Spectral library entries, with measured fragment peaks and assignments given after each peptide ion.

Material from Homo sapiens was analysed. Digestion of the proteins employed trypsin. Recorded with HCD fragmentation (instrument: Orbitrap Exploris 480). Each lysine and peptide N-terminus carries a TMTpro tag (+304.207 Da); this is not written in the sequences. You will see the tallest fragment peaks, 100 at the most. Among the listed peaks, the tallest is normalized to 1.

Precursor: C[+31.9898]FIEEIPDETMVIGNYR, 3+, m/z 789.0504
    MZ=112.087|INT=0.03 (immonium R-NH3)
    MZ=116.071|INT=0.03
    MZ=120.081|INT=0.31 (immonium F)
    MZ=136.076|INT=0.09 (immonium Y)
    MZ=158.093|INT=0.07 (y(1)-NH3)
    MZ=172.072|INT=0.03 (int(GN))
    MZ=175.119|INT=0.18 (y(1))
    MZ=185.092|INT=0.15 (int(PD-CO))
    MZ=197.129|INT=0.05
    MZ=201.124|INT=0.02
    MZ=203.122|INT=0.03
    MZ=205.101|INT=0.03 (int(TM-CO))
    MZ=211.144|INT=0.03 (int(IP))
    MZ=213.087|INT=0.43 (int(PD))
    MZ=215.139|INT=0.02
    MZ=226.666|INT=0.06
    MZ=230.171|INT=0.04
    MZ=231.098|INT=0.04 (int(ET))
    MZ=232.141|INT=0.10
    MZ=233.095|INT=0.03 (int(TM))
    MZ=241.082|INT=0.10 (int(EE-H2O))
    MZ=245.077|INT=0.04 (int(DE))
    MZ=259.093|INT=0.13 (int(EE))
    MZ=278.113|INT=0.03 (int(NY))
    MZ=285.155|INT=0.02 (int(IGN))
    MZ=290.112|INT=0.02
    MZ=304.231|INT=0.05
    MZ=305.215|INT=0.16 (whole tag)
    MZ=314.134|INT=0.05
    MZ=321.156|INT=0.07 (y(2)-NH3)
    MZ=327.684|INT=0.05
    MZ=328.114|INT=0.05 (int(DET-H2O))
    MZ=338.183|INT=0.07 (y(2))
    MZ=342.130|INT=0.18 (int(PDE))
    MZ=346.124|INT=0.06 (int(DET))
    MZ=347.256|INT=0.03
    MZ=348.257|INT=0.39
    MZ=374.236|INT=0.16
    MZ=415.181|INT=0.03
    MZ=418.298|INT=0.04
    MZ=425.167|INT=0.12
    MZ=435.200|INT=0.04 (y(3)-NH3)
    MZ=439.209|INT=0.09
    MZ=440.213|INT=1.00 (b(1))
    MZ=443.177|INT=0.14 (int(PDET))
    MZ=451.321|INT=0.04
    MZ=452.225|INT=0.04 (y(3))
    MZ=459.155|INT=0.03
    MZ=475.192|INT=0.03
    MZ=480.209|INT=0.05
    MZ=489.336|INT=0.03
    MZ=492.219|INT=0.04 (y(4)-NH3)
    MZ=498.220|INT=0.10
    MZ=509.247|INT=0.30 (y(4))
    MZ=521.305|INT=0.08
    MZ=556.206|INT=0.05
    MZ=566.326|INT=0.05
    MZ=569.273|INT=0.05 (b(2)-H2O)
    MZ=574.217|INT=0.11 (int(PDETM))
    MZ=587.282|INT=0.16 (b(2))
    MZ=605.301|INT=0.05 (y(5)-NH3)
    MZ=617.243|INT=0.02
    MZ=618.393|INT=0.04
    MZ=622.330|INT=0.36 (y(5))
    MZ=634.388|INT=0.04
    MZ=655.278|INT=0.03
    MZ=673.287|INT=0.06 (int(PDETMV))
    MZ=677.353|INT=0.03
    MZ=682.352|INT=0.03 (b(3)-H2O)
    MZ=700.366|INT=0.11 (b(3))
    MZ=713.398|INT=0.05
    MZ=721.399|INT=0.26 (y(6))
    MZ=747.435|INT=0.03
    MZ=748.437|INT=0.05
    MZ=763.430|INT=0.09
    MZ=782.395|INT=0.02
    MZ=811.394|INT=0.04 (b(4)-H2O)
    MZ=812.463|INT=0.04
    MZ=829.407|INT=0.10 (b(4))
    MZ=852.440|INT=0.23 (y(7))
    MZ=864.482|INT=0.04
    MZ=876.477|INT=0.04
    MZ=892.473|INT=0.20
    MZ=910.485|INT=0.03
    MZ=915.081|INT=0.03
    MZ=930.456|INT=0.03 (a(5))
    MZ=940.439|INT=0.06 (b(5)-H2O)
    MZ=953.488|INT=0.18 (y(8))
    MZ=958.451|INT=0.17 (b(5))
    MZ=977.558|INT=0.03
    MZ=1005.560|INT=0.04
    MZ=1064.522|INT=0.05 (y(9)-H2O)
    MZ=1071.538|INT=0.06 (b(6))
    MZ=1082.529|INT=0.21 (y(9))
    MZ=1083.065|INT=0.02
    MZ=1197.556|INT=0.18 (y(10))
    MZ=1258.515|INT=0.02
    MZ=1276.596|INT=0.02 (y(11)-H2O)
    MZ=1294.609|INT=0.51 (y(11))
    MZ=2329.041|INT=0.02
Est. probability: 0.90

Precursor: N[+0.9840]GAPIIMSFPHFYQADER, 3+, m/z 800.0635
    MZ=110.071|INT=0.14 (immonium H)
    MZ=112.087|INT=0.04 (immonium R-NH3)
    MZ=115.087|INT=0.02
    MZ=116.071|INT=0.03
    MZ=120.081|INT=0.20 (immonium F)
    MZ=136.076|INT=0.05 (immonium Y)
    MZ=155.118|INT=0.02
    MZ=157.109|INT=0.02 (y(1)-H2O)
    MZ=158.092|INT=0.04 (y(1)-NH3)
    MZ=166.061|INT=0.05
    MZ=169.134|INT=0.02
    MZ=173.129|INT=1.00
    MZ=175.119|INT=0.20 (y(1))
    MZ=183.113|INT=0.03
    MZ=183.149|INT=0.06
    MZ=201.123|INT=0.29
    MZ=207.124|INT=0.06
    MZ=211.144|INT=0.05
    MZ=213.087|INT=0.02
    MZ=215.114|INT=0.03
    MZ=229.118|INT=0.05
    MZ=230.170|INT=0.06
    MZ=231.098|INT=0.04
    MZ=232.140|INT=0.55
    MZ=233.180|INT=0.03
    MZ=235.119|INT=0.16
    MZ=241.082|INT=0.04
    MZ=257.140|INT=0.02
    MZ=259.093|INT=0.09
    MZ=266.150|INT=0.02
    MZ=269.124|INT=0.02
    MZ=285.134|INT=0.03
    MZ=304.162|INT=0.27 (y(2))
    MZ=305.215|INT=0.06 (whole tag)
    MZ=312.156|INT=0.03
    MZ=314.154|INT=0.03
    MZ=323.180|INT=0.08
    MZ=323.225|INT=0.02
    MZ=330.166|INT=0.08
    MZ=347.167|INT=0.02
    MZ=358.161|INT=0.03
    MZ=382.188|INT=0.04 (int(FPH))
    MZ=388.288|INT=0.04
    MZ=420.241|INT=0.12 (b(1))
    MZ=436.262|INT=0.02
    MZ=451.320|INT=0.06
    MZ=459.208|INT=0.03
    MZ=477.263|INT=0.04 (b(2))
    MZ=516.296|INT=0.03
    MZ=520.305|INT=0.05 (a(3))
    MZ=533.241|INT=0.03 (y(8)^2)
    MZ=548.300|INT=0.32 (b(3))
    MZ=556.829|INT=0.02
    MZ=576.319|INT=0.03
    MZ=582.359|INT=0.02
    MZ=606.322|INT=0.03
    MZ=618.283|INT=0.02 (y(5))
    MZ=619.373|INT=0.03
    MZ=633.352|INT=0.02
    MZ=645.352|INT=0.04 (b(4))
    MZ=670.398|INT=0.02
    MZ=719.405|INT=0.03
    MZ=727.420|INT=0.02
    MZ=730.441|INT=0.07 (a(5))
    MZ=732.410|INT=0.03
    MZ=732.459|INT=0.02
    MZ=757.435|INT=0.02
    MZ=758.437|INT=0.32 (b(5))
    MZ=781.348|INT=0.09 (y(6))
    MZ=784.417|INT=0.05
    MZ=792.938|INT=0.02
    MZ=828.458|INT=0.05
    MZ=855.464|INT=0.07
    MZ=859.372|INT=0.02
    MZ=863.976|INT=0.17
    MZ=871.521|INT=0.09 (b(6))
    MZ=905.503|INT=0.02
    MZ=912.978|INT=0.06
    MZ=921.490|INT=0.12
    MZ=928.415|INT=0.14 (y(7))
    MZ=962.508|INT=0.02
    MZ=971.023|INT=0.07
    MZ=1002.561|INT=0.02 (b(7))
    MZ=1026.542|INT=0.02
    MZ=1027.038|INT=0.03
    MZ=1035.545|INT=0.06
    MZ=1065.473|INT=0.06 (y(8))
    MZ=1071.584|INT=0.03 (b(8)-H2O)
    MZ=1091.057|INT=0.04
    MZ=1100.067|INT=0.14
    MZ=1112.649|INT=0.09
    MZ=1122.561|INT=0.02
    MZ=1162.527|INT=0.19 (y(9))
    MZ=1309.597|INT=0.02 (y(10))
    MZ=1310.604|INT=0.02 (y(10) 13C)
    MZ=1396.626|INT=0.04 (y(11))
    MZ=1495.815|INT=0.03
    MZ=1527.666|INT=0.04 (y(12))
    MZ=1610.834|INT=0.03
    MZ=1968.001|INT=0.03
Est. probability: 0.99